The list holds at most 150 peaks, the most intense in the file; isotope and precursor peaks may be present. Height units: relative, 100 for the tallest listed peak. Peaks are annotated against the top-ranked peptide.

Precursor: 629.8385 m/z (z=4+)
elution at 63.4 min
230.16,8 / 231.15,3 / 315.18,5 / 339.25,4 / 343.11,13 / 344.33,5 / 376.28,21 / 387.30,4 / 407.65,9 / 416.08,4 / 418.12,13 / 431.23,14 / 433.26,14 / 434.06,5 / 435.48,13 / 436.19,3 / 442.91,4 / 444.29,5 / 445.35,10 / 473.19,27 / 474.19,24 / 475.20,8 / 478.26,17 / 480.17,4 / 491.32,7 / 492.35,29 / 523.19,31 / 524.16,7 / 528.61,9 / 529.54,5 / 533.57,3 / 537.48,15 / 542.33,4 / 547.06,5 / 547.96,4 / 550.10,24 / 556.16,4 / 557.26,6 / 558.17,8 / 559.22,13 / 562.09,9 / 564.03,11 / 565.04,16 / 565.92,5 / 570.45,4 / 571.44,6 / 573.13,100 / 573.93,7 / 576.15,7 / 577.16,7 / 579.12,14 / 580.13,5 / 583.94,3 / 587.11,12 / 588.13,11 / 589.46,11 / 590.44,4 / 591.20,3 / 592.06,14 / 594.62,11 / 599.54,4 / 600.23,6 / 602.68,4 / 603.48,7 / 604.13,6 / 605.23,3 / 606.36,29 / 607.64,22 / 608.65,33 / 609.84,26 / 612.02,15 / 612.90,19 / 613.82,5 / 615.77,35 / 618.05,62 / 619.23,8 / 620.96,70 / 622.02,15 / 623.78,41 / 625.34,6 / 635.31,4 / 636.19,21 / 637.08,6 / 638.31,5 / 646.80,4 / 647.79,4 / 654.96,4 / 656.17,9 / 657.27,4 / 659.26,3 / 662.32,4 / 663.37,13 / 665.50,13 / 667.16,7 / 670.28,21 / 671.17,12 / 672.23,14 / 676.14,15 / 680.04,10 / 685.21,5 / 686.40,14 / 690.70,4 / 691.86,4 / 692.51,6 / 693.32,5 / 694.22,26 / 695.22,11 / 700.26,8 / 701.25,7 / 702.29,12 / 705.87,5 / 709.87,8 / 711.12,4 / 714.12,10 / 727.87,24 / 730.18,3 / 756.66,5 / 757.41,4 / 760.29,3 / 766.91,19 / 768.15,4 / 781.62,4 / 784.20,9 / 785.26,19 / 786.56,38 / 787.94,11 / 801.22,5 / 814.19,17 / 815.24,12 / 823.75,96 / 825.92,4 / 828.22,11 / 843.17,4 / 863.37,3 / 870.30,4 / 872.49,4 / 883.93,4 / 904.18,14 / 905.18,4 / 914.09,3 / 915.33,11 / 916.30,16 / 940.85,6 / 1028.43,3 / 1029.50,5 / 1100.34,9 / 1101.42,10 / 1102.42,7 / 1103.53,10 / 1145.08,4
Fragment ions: y1 (376.28), y2 (523.19), y3 (636.19), y12 2+ (904.18), b8 2+ (620.96), b10 2+ (766.91), b11 2+ (823.75), y2 iso1 (524.16), y3 iso1 (637.08)
Sequence: [TMT6plex]-TESYRDFIYQNPHIFK[TMT6plex] (confidence 99%)
Modified residues: a TMT 6/10/11-plex tag on the N-terminus and a TMT 6/10/11-plex tag on K16 | Elemental formula: C112[13C]8H176N26[15N]2O31 | Monoisotopic mass: 2515.3265 Da | Explained intensity: 16% | Cleavages seen: 7 of 15 | Protein: Protein arginine N-methyltransferase 3 (Prmt3, Q922H1) | Protein positions: 237-252 | Neutral mass: 2515.325 Da

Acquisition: Taxon: Mus musculus. The digestion used trypsin. Precursor fragmentation: CID. MS2 resolution: low (0.5 m/z tolerance).